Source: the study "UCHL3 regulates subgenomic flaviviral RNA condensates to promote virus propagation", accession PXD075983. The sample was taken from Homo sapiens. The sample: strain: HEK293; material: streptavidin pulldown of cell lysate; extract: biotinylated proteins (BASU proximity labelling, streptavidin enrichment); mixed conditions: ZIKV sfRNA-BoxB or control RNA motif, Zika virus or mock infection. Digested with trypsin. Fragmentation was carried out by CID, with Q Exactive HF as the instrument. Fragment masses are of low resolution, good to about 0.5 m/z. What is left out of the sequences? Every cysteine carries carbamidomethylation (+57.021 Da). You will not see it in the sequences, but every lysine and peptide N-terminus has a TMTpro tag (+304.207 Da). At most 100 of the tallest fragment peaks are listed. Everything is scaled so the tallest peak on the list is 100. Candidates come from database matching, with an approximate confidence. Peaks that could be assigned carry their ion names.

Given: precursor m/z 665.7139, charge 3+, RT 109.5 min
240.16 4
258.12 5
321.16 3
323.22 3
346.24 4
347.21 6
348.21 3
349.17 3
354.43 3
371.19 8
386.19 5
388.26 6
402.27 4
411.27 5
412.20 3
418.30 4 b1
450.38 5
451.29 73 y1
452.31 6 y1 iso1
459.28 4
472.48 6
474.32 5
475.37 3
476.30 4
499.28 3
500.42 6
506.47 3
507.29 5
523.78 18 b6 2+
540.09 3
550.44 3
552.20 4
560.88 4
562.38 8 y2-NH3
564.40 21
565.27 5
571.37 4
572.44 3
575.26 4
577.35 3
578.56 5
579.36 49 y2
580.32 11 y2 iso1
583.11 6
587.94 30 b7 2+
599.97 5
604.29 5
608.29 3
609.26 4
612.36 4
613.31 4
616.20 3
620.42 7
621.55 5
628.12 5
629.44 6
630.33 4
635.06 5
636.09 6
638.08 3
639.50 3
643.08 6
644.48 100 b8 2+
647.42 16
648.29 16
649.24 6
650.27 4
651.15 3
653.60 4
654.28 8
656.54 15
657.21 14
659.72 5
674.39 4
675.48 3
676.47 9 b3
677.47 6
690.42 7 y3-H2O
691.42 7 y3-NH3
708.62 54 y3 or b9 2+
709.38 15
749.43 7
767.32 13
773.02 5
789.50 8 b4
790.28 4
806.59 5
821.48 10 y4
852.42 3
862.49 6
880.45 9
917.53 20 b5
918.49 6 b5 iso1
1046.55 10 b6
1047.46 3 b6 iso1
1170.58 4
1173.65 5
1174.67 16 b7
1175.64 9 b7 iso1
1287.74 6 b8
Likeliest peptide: IEELQEQLEQK - 0.99
Elemental formula: C75[13C]14H149N17[15N]4O29
Monoisotopic mass: 1994.1181 Da
Mass error: +0.9 ppm
Bonds covered: 9 of 10
From protein: Protein Hook homolog 1 (HOOK1, Q9UJC3)
Position in protein: 489-499
Organism: Homo sapiens
Neutral mass: 1994.120 Da
Order taken from the database: none